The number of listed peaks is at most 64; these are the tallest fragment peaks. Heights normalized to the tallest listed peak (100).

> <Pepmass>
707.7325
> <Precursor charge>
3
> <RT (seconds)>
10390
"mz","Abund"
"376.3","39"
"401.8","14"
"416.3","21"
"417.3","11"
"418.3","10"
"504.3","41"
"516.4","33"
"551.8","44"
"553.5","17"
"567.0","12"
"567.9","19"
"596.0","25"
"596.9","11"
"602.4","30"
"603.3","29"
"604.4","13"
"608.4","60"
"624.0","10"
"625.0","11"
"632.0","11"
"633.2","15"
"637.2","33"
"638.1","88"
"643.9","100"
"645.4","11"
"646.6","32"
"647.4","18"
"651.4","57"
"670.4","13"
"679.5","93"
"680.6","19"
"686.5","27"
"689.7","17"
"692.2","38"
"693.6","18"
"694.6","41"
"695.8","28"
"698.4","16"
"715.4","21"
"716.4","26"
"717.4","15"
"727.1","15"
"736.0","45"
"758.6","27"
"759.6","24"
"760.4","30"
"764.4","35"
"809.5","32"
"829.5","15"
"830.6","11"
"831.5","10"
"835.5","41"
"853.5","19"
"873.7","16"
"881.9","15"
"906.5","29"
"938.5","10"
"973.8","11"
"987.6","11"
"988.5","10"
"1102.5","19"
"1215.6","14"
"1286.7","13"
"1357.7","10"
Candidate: [TMT6plex]-MVGQLSEGAIAAIM[Oxidation]QK[TMT6plex] (confidence 99%)
Share of listed intensity explained: 48%
Cleavages seen: 10 of 15
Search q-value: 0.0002
Protein match: Replication protein A 70 kDa DNA-binding subunit (RPA1, P27694)
Protein positions: 1-16
Taxon: Homo sapiens
Peak identities: y1 at 376.3, y2 at 504.3, y3 at 651.4, y4 at 764.4, y5 at 835.5, y6 at 906.5, b4 at 645.4, b5 at 758.6, b8 2+ at 516.4, b9 at 1102.5, b9 2+ at 551.8, b10 at 1215.6, b10 2+ at 608.4, b11 at 1286.7, b11 2+ at 643.9, b12 at 1357.7, b12 2+ at 679.5, b13 2+ at 736.0, b14 2+ at 809.5, b15 2+ at 873.7, b12-H2O 2+ at 670.4, b13-H2O 2+ at 727.1

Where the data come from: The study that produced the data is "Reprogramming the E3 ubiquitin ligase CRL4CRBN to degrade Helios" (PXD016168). The analysed material came from Homo sapiens. Sample conditions: run type: fraction series; strain: Jurkat; material: cells; health: T-cell acute lymphoblastic leukemia cell line; time: 4 hours; tmt channels: vehicle (DMSO) x3, ALV1 1 µM, ALV2 1 µM; fraction: 5. The protease used was trypsin. Note that the data were acquired on Orbitrap Fusion Lumos with CID fragmentation. Fragment tolerance: 0.5 m/z.